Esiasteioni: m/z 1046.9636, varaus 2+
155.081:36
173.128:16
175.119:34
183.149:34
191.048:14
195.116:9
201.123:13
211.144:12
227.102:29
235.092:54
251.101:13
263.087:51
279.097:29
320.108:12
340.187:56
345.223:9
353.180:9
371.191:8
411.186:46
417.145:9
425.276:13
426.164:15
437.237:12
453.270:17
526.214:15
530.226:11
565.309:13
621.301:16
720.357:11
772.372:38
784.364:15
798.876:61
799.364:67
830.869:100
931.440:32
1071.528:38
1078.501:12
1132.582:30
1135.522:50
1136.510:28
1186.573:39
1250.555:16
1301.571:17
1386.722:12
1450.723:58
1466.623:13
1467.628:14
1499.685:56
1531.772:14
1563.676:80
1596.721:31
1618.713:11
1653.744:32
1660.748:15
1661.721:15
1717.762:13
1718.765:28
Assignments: 175.119: y1, 345.223: y3, 621.301: y5, 784.364: y6, 931.440: y7, 1078.501: y8, 1135.522: y9, 1250.555: y10, 1466.623: y12, 1563.676: y13, 830.869: y14^2+, 1717.762: y15, 263.087: b2, 1071.528: y9-CH4SO, 1301.571: y11-CH4SO, 1499.685: y13-CH4SO, 1596.721: y14-CH4SO, 1653.744: y15-CH4SO, 235.092: a2, 320.108: internal C(+45.99)LG, 353.180: internal GPPT, 411.186: internal PPTD, 526.214: internal PPTDD, 1467.628: y12 13C
Top hit: IC(+45.99)LGPPTDDGFFYEM(+15.99)AVR (prob. 0.99)
Molecular formula: C93H137N21O28S3 | Theoretical neutral mass: 2091.9104 Da | Precursor error: +1.1 ppm | Matched intensity: 49% | Bond coverage: 13 of 17 | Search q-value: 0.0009 | Protein match: Threonine--tRNA ligase, cytoplasmic (THS1, P04801) | Organism: Saccharomyces cerevisiae | Observed mass: 2091.913 Da | Peptide ends: one end was not made by the enzyme | Order not shown by the fragments: I1-C2, T7-D8, E14-M15, A16-V17

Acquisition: The material is from Saccharomyces cerevisiae. Recorded for this sample: material: whole cell lysate, affinity pulldown eluate; medium: YPD; time: mid-exponential phase. Proteolysis: trypsin. The peptides were measured on Q Exactive.